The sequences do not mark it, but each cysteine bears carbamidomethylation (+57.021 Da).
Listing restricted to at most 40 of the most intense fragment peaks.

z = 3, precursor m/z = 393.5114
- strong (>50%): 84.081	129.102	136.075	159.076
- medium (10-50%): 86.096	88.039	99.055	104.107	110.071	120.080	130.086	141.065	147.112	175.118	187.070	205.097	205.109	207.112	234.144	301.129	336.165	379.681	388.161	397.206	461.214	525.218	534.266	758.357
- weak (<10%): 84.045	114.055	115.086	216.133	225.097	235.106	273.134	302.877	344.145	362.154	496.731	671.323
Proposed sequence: DAAYSHHYSK, 0.99
Modifications: none; Precursor error: -2.4 ppm; Explained intensity: 77%; Bond coverage: 8 of 9; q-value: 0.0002; Protein match: Protein mono-ADP-ribosyltransferase PARP12 (Parp12, Q8BZ20); Measured neutral mass: 1177.512 Da; Order taken from the database: D1-A2
Annotation: 147.11 (y1), 234.14 (y2), 397.21 (y3), 534.27 (y4), 671.32 (y5), 336.17 (y5(2+)), 758.36 (y6), 379.68 (y6(2+)), 461.21 (y7(2+)), 496.73 (y8(2+)), 187.07 (b2), 129.10 (y1-18), 130.09 (y1-17), 216.13 (y2-18), 88.04 (a1), 159.08 (a2), 207.11 (internal AY-28), 225.10 (internal SH), 235.11 (internal AY), 273.13 (internal HY-28), 301.13 (internal HY), 344.15 (internal SHH-18), 362.15 (internal SHH), 388.16 (internal YSH), 525.22 (internal YSHH), 84.08 (imm. K-17), 110.07 (imm. H), 136.08 (imm. Y)

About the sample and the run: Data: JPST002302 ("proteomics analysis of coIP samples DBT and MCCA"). Species: Mus musculus. The proteins underwent trypsin digestion. Mass spectrometer: Q Exactive. Fragmentation method: HCD.